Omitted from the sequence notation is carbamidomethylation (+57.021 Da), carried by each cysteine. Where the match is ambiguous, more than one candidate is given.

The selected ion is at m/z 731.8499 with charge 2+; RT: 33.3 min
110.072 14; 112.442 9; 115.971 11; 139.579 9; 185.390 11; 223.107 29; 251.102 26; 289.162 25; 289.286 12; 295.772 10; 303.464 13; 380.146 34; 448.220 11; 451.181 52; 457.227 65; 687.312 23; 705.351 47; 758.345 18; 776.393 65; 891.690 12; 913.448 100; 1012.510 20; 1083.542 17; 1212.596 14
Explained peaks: 289.162 is y2, 705.351 is y6, 776.393 is y7, 913.448 is y8, 457.227 is y8^2+, 1012.510 is y9, 1083.542 is y10, 1212.596 is y11, 251.102 is b2, 380.146 is b3, 451.181 is b4, 687.312 is b6, 758.345 is b7, 448.220 is y8-H2O^2+, 223.107 is a2, 110.072 is H immonium
Suggested sequence: SYEAVHASVTENR (prob. 99%)
Modified residues: none
Elemental formula: C61H95N19O23
Monoisotopic mass: 1461.6848 Da
Precursor error: +0.3 ppm
From protein: Bifunctional cytochrome P450/NADPH--P450 reductase (BATR1942_01195, A0ABN3Z921)
Position in protein: 670-682

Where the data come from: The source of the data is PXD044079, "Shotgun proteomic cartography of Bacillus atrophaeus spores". The material is from Bacillus atrophaeus ATCC 9372. Sample conditions: strain: ATCC 9372; material: spores; extract: SDS-PAGE single band, trypsin digest. Enzyme used for proteolysis: trypsin. MS instrument: Q Exactive HF.